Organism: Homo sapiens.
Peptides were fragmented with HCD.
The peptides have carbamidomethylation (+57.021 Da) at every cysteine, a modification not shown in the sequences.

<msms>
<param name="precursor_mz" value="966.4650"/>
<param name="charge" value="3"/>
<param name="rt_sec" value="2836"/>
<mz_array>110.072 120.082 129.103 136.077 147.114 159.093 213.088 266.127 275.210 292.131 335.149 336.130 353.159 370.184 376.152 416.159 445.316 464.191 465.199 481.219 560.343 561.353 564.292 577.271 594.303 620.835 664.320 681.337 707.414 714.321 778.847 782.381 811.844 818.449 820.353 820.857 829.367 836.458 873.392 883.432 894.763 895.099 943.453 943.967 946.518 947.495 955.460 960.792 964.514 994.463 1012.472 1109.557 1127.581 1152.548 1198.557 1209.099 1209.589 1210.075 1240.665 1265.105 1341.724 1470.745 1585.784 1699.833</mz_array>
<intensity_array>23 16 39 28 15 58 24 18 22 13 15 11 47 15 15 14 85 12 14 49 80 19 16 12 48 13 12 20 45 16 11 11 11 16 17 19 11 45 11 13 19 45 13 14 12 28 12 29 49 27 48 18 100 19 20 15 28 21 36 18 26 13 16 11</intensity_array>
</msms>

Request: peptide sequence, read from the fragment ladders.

Precursor neutral mass is 2896.373 Da (m/z 966.4650, charge state 3+).

y ions: C-terminus first, starting mass water plus a proton (19.018):
y1 147.114: +128.096 = K
y2 275.210: +128.096 = K
y4 445.316: +170.106 = a gap (could be A + V, or G + L/I, in either order)
y5 560.343: +115.027 = perhaps D
y6 707.414: +147.071 = F
y7 836.458: +129.044 = E
y8 964.514: +128.056 = Q
y9 1127.581: +163.067 = Y
y10 1240.665: +113.084 = L/I
y11 1341.724: +101.059 = T
y13 1585.784: +244.060 = a gap (could be D + E, in either order)
y14 1699.833: +114.049 = N
Gap from the last y ion to MH+: 1197.55 = a gap, not read here

Stepping through the b ions from the N-terminus, beginning from a proton (1.007):
b? 353.159: +352.152 = a gap, not read here
b? 481.219: +128.060 = Q
b? 594.303: +113.084 = L/I
b? 681.337: +87.034 = S
b? 782.381: +101.044 = T
b? 883.432: +101.051 = T
b? 1012.472: +129.040 = E
b? 1198.557: +186.085 = W

That gives [gap 352.152]QLSTTEWN[gap 244.060]TLYQEF[gap 115.027][gap 170.106]KK; these steps do not settle the rest. L stands for leucine or isoleucine, which have the same mass.

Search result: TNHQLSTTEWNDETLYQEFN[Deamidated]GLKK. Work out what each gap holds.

- TNH: calculated 352.150, observed 352.152
- DE: calculated 244.070, observed 244.060
- N[Deamidated]: calculated 115.027, observed 115.027
- GL: calculated 170.106, observed 170.106
Its calculated mass is 2896.352 Da, and the precursor gives 2896.373.

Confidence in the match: 99%
What each peak is: 110.072 = imm H; 120.082 = imm F; 129.103 = y1-H2O+; 136.077 = imm Y; 147.114 = y1+; 159.093 = imm W; 266.127 = internal-HQ; 275.210 = y2+; 292.131 = internal-YQ; 335.149 = b3-H2O+; 336.130 = b3-NH3+; 353.159 = b3+; 416.159 = internal-WND; 445.316 = y4+; 464.191 = b4-NH3+; 481.219 = b4+; 560.343 = y5+; 564.292 = y9++; 577.271 = b5-NH3+; 594.303 = b5+; 620.835 = y10++; 681.337 = b6+; 707.414 = y6+; 714.321 = b12++; 778.847 = b13++; 782.381 = b7+; 818.449 = y7-H2O+; 820.353 = b14-H2O++; 820.857 = b14-NH3++; 829.367 = b14++; 836.458 = y7+; 883.432 = b8+; 894.763 = y22+++; 895.099 = y22+++ isotope; 943.453 = y15++; 947.495 = y8-NH3+; 960.792 = parent-NH3+++; 964.514 = y8+; 994.463 = b9-H2O+; 1012.472 = b9+; 1127.581 = y9+; 1152.548 = y19++; 1198.557 = b10+; 1209.099 = y20++; 1240.665 = y10+; 1341.724 = y11+; 1470.745 = y12+; 1585.784 = y13+; 1699.833 = y14+